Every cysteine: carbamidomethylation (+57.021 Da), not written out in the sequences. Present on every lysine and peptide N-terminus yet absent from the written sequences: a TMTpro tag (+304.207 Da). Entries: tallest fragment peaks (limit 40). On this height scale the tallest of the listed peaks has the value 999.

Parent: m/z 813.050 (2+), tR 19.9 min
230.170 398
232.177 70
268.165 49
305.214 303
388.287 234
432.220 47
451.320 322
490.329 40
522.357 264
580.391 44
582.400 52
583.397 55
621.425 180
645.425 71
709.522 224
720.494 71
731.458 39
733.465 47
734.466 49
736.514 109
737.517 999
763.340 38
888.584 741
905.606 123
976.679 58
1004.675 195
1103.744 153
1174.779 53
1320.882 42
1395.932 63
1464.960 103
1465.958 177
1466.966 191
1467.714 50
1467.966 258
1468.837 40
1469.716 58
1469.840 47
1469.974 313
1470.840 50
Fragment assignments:
y1 +K 451.32
y2 +A 522.36
y3 +V 621.43
y4 +V 720.49
y6 +PA 888.58
b1 +K 737.52
b3 +PA 905.61
b4 +V 1004.68
b5 +V 1103.74
b6 +A 1174.78
a1 709.52
a4 976.68
internal-PAV 268.17
tag ion 305.21
Proposed peptide: KPAVVAK
Est. probability: 0.99
Next best: nothing close
Mods: only the fixed ones
Elemental formula: C57[13C]21H136N12[15N]6O17
Cleavages seen: 5 of 6
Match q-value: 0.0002
Order not fixed by the main ion series: P2-A3

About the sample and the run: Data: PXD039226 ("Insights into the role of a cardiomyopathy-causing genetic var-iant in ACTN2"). Source organism: Mus musculus. Sample details: strain: C57BL/6J; material: embryonic heart ventricle; time: embryonic day 15.5; multiplexed genotypes: wild type and homozygous Actn2 p.Met228Thr (6 each). The digestion used trypsin. Instrument: Q Exactive HF.